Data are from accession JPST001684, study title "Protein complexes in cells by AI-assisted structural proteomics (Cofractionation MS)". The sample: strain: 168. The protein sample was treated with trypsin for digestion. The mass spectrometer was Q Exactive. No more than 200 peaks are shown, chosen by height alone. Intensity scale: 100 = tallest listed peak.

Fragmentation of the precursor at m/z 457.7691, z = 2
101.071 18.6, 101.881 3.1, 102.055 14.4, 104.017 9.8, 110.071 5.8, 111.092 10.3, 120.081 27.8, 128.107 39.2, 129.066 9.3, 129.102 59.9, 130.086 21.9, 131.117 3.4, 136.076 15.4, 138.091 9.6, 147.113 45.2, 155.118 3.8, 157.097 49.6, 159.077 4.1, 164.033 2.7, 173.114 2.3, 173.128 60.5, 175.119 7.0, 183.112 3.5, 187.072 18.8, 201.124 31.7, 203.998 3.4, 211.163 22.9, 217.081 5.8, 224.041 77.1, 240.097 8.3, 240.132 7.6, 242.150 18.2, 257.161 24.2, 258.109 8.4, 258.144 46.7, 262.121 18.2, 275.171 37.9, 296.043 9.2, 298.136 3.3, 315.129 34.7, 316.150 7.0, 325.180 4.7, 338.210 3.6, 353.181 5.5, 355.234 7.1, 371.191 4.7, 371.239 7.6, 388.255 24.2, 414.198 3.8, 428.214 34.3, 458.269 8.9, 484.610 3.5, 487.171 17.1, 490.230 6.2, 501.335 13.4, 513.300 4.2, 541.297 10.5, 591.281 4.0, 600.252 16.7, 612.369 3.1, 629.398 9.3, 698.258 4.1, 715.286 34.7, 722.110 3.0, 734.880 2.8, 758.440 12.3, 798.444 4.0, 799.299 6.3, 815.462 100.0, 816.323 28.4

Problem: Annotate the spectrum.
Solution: 147.113 (y1 +K); 275.171 (y2 +Q); 388.255 (y3 +I); 501.335 (y4 +L); 629.398 (y5 +Q); 758.440 (y6 +E); 815.462 (y7 +G); 157.097 (b2 +VG); 414.198 (b4 +EQ); 130.086 (y1-NH3); 257.161 (y2-H2O); 612.369 (y5-NH3); 129.102 (a2); 258.144 (a3); 315.129 (internal GEQ); 353.181 (internal EQL-H2O); 355.234 (internal QLI); 371.191 (internal EQL); 428.214 (internal GEQL); 101.071 (Q immonium); 102.055 (E immonium)

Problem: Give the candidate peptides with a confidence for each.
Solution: VGEQLIQK (confidence 0.99)

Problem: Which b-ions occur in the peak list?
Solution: b2 and b4.

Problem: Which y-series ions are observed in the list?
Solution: y1, y2, y3, y4, y5, y6 and y7.

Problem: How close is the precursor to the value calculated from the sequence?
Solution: The calculated m/z equals 457.7689; accordingly, the error equals +0.4 ppm.